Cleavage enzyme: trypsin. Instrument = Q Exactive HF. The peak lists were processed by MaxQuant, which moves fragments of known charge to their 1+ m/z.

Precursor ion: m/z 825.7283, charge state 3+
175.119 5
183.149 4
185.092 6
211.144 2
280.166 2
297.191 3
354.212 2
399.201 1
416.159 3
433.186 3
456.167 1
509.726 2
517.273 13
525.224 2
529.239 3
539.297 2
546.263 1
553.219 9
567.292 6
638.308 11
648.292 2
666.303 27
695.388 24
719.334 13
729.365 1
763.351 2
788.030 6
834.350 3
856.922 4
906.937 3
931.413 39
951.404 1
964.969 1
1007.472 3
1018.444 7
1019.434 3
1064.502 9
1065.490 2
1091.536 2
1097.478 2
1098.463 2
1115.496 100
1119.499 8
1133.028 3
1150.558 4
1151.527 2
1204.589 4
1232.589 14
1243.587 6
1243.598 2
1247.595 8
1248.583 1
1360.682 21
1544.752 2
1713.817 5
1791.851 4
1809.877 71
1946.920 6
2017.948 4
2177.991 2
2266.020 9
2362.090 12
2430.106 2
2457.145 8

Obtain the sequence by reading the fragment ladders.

For precursor m/z 825.7283 and charge 3+: neutral mass 2474.163 Da.

y series, read from the C-terminus, starting from water plus a proton (19.018):
y1 175.119: +156.101 = R
y ion 517.273: +342.154 = a gap of unknown composition
y ion 719.334: +202.061 = tentatively A + M, or D + S, order unknown
y ion 834.350: +115.016 = D
y ion 931.413: +97.063 = P
y ion 1018.444: +87.031 = S
y ion 1115.496: +97.052 = P
y ion 1243.587: +128.091 = K
y ion 1809.877: +566.290 = a gap of unknown composition
y ion 1946.920: +137.043 = H
y ion 2017.948: +71.028 = A
y ion 2177.991: +160.043 = C(+57.02)
y ion 2362.090: +184.099 = tentatively P + S, order unknown
Delta mass, final y ion to intact peptide (MH+): 113.08 = L/I

b series read N-terminus first; origin at a proton (1.007):
b2 211.144: +210.137 = tentatively L/I + P, order unknown
b ion 529.239: +318.095 = a gap of unknown composition
b ion 666.303: +137.064 = H
b ion 763.351: +97.048 = P
b ion 1007.472: +244.121 = tentatively F + P, or L/I + M, order unknown
b ion 1064.502: +57.030 = G
b ion 1232.589: +168.087 = tentatively A + P, order unknown
b ion 1360.682: +128.093 = K
b ion 1544.752: +184.070 = tentatively P + S, order unknown

From b 211.144, y 2362.090 and the neutral mass: 97.06 = P
From b 211.144, y 2177.991 and the neutral mass: 87.04 = S

Together the steps give LPSC[Carbamidomethyl]AHP[244.121 Da]G[168.087 Da]KPSPD[202.061 Da][342.154 Da]R, with each open stretch written as its mass. Any L could be I.

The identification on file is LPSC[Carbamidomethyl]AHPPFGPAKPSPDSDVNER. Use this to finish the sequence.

PF accounts for the 244.121 gap (calc. 244.121).
PA accounts for the 168.087 gap (calc. 168.090).
SD accounts for the 202.061 gap (calc. 202.059).
VNE accounts for the 342.154 gap (calc. 342.154).
Its calculated mass is 2474.165 Da, and the precursor gives 2474.163.

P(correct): 0.99
Interpreted peaks: y1 175.119; y4 517.273; y6 719.334; y7 834.350; y8 931.413; y9 1018.444; y9^2 509.726; y10 1115.496; y11 1243.587; y16^2 856.922; y17 1809.877; y18 1946.920; y19 2017.948; y20 2177.991; y21^2 1133.028; y22 2362.090; y22^3 788.030; b2 211.144; b5 529.239; b6 666.303; b7 763.351; b9 1007.472; b10 1064.502; b12 1232.589; b13 1360.682; b14^2 729.365; b15 1544.752; y10-H2O 1097.478; y10-NH3 1098.463; y17-H2O 1791.851; y18-H2O^2 964.969; b3-H2O 280.166; b6-H2O 648.292; a2 183.149; a6 638.308; a12 1204.589; internal-PS 185.092; internal-PAK 297.191; internal-GPAK 354.212; internal-PPFG 399.201; internal-PSC[Carbamidomethyl]A 416.159; internal-SC[Carbamidomethyl]AH 456.167; internal-PSC[Carbamidomethyl]AH 553.219; internal-PPFGPA 567.292